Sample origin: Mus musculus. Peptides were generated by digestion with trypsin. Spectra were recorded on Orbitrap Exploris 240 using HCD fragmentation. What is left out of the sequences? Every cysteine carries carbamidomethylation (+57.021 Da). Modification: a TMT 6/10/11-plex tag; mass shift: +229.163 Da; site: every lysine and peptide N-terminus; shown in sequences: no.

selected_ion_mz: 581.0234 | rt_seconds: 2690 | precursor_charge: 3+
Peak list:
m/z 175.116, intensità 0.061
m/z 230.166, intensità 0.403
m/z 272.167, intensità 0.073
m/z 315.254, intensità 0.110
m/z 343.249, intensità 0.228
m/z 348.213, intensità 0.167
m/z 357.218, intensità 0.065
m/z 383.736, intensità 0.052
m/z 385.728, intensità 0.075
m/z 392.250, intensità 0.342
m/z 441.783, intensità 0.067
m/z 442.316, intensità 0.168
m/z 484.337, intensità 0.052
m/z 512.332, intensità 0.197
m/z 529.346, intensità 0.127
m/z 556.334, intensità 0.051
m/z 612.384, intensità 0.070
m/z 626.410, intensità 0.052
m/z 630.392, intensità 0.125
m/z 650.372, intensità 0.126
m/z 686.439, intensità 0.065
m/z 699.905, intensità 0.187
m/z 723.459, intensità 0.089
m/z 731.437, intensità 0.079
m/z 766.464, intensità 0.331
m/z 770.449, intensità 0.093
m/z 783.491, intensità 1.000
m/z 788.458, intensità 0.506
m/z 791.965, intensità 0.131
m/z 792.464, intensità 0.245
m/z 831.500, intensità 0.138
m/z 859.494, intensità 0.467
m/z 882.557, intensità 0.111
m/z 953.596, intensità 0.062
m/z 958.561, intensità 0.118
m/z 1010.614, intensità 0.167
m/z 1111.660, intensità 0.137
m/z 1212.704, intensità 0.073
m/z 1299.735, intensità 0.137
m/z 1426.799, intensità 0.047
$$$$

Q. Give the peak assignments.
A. y1 +R (175.116), y2 +P (272.167), y4 +GK (686.439), y5 +P (783.491), y5++ (392.250), y6 +V (882.557), y6++ (441.783), y7 +A (953.596), y8 +G (1010.614), y9 +T (1111.660), y9++ (556.334), y10 +T (1212.704), y11 +S (1299.735), y11++ (650.372), y12++ +V (699.905), b1 +L (343.249), b2 +V (442.316), b3 +S (529.346), b4 +T (630.392), b5 +T (731.437), b6 +G (788.458), b7 +A (859.494), b8 +V (958.561), y5-NH3 (766.464), y5-NH3++ (383.736), b4-H2O (612.384), b6-H2O (770.449), a1 (315.254), a7 (831.500), PGK internal (512.332), cleaved tag (230.166)

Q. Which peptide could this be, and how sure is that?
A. LVSTTGAVPGKPR
Estimated confidence: 99%
Could also be: none in contention

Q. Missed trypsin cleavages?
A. No site was missed.